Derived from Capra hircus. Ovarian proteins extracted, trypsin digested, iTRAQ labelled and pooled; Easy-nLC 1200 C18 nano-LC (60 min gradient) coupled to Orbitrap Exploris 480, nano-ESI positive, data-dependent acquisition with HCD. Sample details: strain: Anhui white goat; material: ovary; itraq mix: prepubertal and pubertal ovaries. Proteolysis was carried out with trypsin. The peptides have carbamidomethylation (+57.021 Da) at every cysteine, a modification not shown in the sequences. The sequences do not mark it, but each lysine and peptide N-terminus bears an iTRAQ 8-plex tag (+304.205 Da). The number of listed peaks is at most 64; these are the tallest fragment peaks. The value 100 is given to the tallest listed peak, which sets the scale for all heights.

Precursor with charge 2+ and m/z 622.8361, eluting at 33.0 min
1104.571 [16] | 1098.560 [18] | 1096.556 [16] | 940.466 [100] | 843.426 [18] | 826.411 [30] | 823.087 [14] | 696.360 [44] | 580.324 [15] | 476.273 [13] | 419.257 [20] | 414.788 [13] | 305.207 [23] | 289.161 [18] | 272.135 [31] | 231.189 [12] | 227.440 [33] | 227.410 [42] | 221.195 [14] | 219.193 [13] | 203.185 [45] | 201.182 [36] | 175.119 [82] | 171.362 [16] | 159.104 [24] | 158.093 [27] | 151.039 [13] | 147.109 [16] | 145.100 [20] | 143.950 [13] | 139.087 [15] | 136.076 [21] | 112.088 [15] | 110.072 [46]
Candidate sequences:
1. NGYGFINR, probability 99%
Molecular formula: C49[13C]7H85N16[15N]O15; Monoisotopic mass: 1243.6616 Da; Error: -3.2 ppm; Explained intensity: 36%; Backbone bonds with an ion: 6 of 7; Measured neutral mass: 1243.658 Da; Residues whose order the peaks leave open: Y3-G4
Peak identities:
1104.571 [16] none | 1098.560 [18] none | 1096.556 [16] none | 940.466 [100] none | 843.426 [18] b5 | 826.411 [30] y7 | 823.087 [14] none | 696.360 [44] b4 | 580.324 [15] none | 476.273 [13] b2 | 419.257 [20] b1 | 414.788 [13] none | 305.207 [23] none | 289.161 [18] y2 | 272.135 [31] y2-NH3 | 231.189 [12] none | 227.440 [33] none | 227.410 [42] none | 221.195 [14] none | 219.193 [13] none | 203.185 [45] none | 201.182 [36] none | 175.119 [82] y1 | 171.362 [16] none | 159.104 [24] none | 158.093 [27] y1-NH3 | 151.039 [13] none | 147.109 [16] none | 145.100 [20] none | 143.950 [13] none | 139.087 [15] none | 136.076 [21] Imm-Y | 112.088 [15] Imm-R-NH3 | 110.072 [46] none